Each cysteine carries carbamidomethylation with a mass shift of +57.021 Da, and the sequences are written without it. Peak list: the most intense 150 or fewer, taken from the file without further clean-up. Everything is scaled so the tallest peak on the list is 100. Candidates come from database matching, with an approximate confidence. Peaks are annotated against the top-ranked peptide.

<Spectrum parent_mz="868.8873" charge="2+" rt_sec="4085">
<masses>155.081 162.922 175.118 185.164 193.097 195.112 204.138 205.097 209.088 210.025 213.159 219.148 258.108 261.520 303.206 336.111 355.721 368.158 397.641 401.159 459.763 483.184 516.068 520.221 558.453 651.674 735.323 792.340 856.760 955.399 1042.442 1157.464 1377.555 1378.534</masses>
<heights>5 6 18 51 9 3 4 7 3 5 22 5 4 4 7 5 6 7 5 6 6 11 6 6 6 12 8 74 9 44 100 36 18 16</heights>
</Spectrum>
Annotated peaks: 175.118 y1 +R, 520.221 y4 +CGQ, 735.323 y6 +NT, 792.340 y7 +G, 955.399 y8 +Y, 1042.442 y9 +S, 1157.464 y10 +D, 213.159 b2 +LV, 1377.555 b12, 185.164 a2, 205.097 internal FG, 368.158 internal FGY, 483.184 internal FGYD
First choice: LVFGYDSYGNTCGQR
ID confidence: confident, 99%
Molecular formula: C75H109N21O25S | Theoretical neutral mass: 1735.7624 Da | Precursor mass error: -1.4 ppm | Intensity explained: 75% | Cleavages seen: 9 of 14 | Neutral mass: 1735.760 Da

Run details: Recorded for this sample: organism: Carassius carassius. The proteins underwent trypsin digestion. The peptides were measured on Q Exactive.